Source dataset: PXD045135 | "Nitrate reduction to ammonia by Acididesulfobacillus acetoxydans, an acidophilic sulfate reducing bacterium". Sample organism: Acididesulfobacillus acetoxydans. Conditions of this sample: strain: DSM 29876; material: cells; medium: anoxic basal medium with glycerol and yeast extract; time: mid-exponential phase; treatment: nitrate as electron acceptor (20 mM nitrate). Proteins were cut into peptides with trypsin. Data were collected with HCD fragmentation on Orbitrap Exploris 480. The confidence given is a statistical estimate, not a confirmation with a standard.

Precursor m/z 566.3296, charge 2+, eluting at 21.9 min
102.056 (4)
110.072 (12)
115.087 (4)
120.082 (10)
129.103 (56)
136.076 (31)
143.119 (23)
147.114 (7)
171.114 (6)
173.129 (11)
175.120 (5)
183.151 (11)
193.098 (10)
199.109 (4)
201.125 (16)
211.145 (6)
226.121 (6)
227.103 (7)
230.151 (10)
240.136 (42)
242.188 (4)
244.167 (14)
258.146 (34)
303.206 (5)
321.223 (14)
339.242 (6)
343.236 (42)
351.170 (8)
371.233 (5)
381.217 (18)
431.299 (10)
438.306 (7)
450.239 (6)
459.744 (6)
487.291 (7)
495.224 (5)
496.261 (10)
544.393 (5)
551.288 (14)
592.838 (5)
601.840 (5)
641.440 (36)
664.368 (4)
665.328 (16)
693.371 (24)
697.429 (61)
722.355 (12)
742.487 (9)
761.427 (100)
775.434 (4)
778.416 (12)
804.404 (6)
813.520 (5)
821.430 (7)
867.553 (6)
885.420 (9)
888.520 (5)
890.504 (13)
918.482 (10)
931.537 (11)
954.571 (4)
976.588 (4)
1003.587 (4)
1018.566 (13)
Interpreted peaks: y7+ (761.43), y7-CH4SO+ (697.43), y1-H2O+ (129.10), b3-H2O+ (240.14), a4+ (343.24), b3+ (258.15), y7++ (381.22), b2+ (201.13), y5+ (551.29), y10+ (1018.57), y9+ (931.54), a2+ (173.13), a3+ (230.15), y3+ (351.17), y5-CH4SO+ (487.29), y1+ (147.11), y4+ (450.24), b4+ (371.23), y10-CH4SO+ (954.57), y6+ (664.37)
Best candidate: ISGIPITVGM(ox)K
How sure: 99%
Chemical formula: C50H90N12O15S
Theoretical neutral mass: 1130.6369 Da
Precursor mass error: +6.8 ppm
Protein's organism: Acididesulfobacillus acetoxydans
Observed mass: 1130.645 Da
Probable second peptide in the scan: GYKFPEYATPIKVGK (3+, m/z 566.65): y3+ (303.21), y4+ (431.30), b4+ (496.26), y6+ (641.44), b6+ (722.36), y7+ (742.49), y8+ (813.52), b7+ (885.42), y9+ (976.59)